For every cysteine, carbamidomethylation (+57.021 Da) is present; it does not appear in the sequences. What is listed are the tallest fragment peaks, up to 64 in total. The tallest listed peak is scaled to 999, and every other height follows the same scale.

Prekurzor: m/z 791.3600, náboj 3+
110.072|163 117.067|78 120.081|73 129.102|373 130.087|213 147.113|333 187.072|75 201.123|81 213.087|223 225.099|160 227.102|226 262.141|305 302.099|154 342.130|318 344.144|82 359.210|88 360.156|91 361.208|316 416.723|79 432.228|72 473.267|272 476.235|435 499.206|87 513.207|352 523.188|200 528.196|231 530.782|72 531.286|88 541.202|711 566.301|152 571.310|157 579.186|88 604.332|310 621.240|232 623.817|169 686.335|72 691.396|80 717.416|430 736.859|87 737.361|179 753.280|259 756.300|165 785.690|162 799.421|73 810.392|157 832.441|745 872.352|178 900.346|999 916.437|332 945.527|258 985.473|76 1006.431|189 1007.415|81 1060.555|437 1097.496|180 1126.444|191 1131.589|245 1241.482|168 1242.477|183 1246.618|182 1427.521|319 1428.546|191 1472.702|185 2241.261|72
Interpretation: GSGDSHPDFPEDADIDLKDVDK, 99%
Modifications: none | Elemental formula: C100H150N26O41 | Calculated monoisotopic mass: 2371.0452 Da | Error: +5.5 ppm | Share of listed intensity explained: 89% | Backbone bonds with an ion: 15 of 21 | Organism: Homo sapiens | Precursor neutral mass: 2371.058 Da
Fragment matches: 147.11 y1+; 262.14 y2+; 361.21 y3+; 476.24 y4+; 604.33 y5+; 717.42 y6+; 359.21 y6++; 832.44 y7+; 416.72 y7++; 945.53 y8+; 473.27 y8++; 1060.56 y9+; 530.78 y9++; 1131.59 y10+; 566.30 y10++; 1246.62 y11+; 623.82 y11++; 1472.70 y13+; 736.86 y13++; 810.39 y14++; 916.44 y16++; 541.20 b6+; 753.28 b8+; 900.35 b9+; 499.21 b10++; 1126.44 b11+; 1241.48 b12+; 621.24 b12++; 1427.52 b14+; 1006.43 b19++; 129.10 y1-H2O+; 130.09 y1-NH3+; 523.19 b6-H2O+; 117.07 a2+; 513.21 a6+; 872.35 a9+; 785.69 p-NH3+++; 187.07 internal DA; 213.09 internal PD; 225.10 internal SH; 227.10 internal PE; 302.10 internal DAD; 342.13 internal PED; 344.14 internal DID; 360.16 internal PDF; 528.20 internal PEDAD; 110.07 immonium H; 120.08 immonium F; 531.29 y9++ isotope; 1242.48 b12+ isotope

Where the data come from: The sample material stems from Homo sapiens. How were the ions fragmented? By HCD.